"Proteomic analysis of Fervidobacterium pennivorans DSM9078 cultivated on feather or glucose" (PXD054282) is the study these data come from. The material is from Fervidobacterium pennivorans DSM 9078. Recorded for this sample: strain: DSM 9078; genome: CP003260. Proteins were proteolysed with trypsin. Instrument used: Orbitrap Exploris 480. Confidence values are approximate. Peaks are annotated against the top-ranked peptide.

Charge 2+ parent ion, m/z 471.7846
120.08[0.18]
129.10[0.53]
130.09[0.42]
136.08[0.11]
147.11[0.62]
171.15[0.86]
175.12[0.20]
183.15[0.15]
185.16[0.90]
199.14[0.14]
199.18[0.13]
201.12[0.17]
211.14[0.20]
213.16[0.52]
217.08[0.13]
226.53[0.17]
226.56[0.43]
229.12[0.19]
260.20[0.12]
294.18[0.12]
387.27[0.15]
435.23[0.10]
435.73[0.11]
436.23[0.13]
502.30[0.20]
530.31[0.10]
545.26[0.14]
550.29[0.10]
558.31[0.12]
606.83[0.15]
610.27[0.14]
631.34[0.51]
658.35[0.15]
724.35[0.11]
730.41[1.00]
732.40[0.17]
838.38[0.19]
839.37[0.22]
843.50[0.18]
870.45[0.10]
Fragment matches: 175.12 (y1), 387.27 (y3), 502.30 (y4), 631.34 (y5), 730.41 (y6), 843.50 (y7), 213.16 (b2), 185.16 (a2)
Match: VLVEDVLR - 99%
Mods: none; Mass error: +0.1 ppm; Matched intensity: 35%; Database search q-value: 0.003; Species: Fervidobacterium pennivorans; Neutral mass: 941.555 Da; Order not fixed by the main ion series: V6-L7